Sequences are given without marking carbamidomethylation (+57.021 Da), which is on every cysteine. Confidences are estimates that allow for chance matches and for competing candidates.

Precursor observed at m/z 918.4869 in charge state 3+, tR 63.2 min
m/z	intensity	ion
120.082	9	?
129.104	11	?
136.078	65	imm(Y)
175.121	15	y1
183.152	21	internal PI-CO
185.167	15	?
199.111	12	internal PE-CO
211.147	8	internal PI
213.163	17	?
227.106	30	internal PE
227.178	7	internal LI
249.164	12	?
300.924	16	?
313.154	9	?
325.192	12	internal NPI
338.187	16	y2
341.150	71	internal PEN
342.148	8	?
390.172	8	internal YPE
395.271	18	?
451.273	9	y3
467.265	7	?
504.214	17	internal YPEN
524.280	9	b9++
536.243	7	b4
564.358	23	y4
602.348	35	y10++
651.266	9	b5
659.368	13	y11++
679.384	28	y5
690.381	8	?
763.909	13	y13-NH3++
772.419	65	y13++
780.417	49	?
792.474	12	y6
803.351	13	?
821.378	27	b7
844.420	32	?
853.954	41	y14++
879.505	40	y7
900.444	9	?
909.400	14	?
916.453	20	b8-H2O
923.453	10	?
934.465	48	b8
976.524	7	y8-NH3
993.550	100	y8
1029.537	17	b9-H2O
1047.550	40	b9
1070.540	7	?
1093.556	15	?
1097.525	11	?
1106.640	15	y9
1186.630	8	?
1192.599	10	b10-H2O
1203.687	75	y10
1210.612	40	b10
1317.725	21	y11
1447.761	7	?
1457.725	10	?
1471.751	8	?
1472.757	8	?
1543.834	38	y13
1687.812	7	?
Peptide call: EDKYDGLIIYPENPINSIDLLYR (0.99)
Modified residues: none; Elemental formula: C126H193N29O40; Calculated monoisotopic mass: 2752.3960 Da; Share of listed intensity explained: 75%; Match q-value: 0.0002; Observed mass: 2752.439 Da

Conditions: Experimental condition: material: bacterial cells; medium: meat simulation medium; time: exponential growth phase. The enzyme used for digestion was trypsin. Tandem mass spectra were obtained on Q Exactive HF-X by means of HCD fragmentation.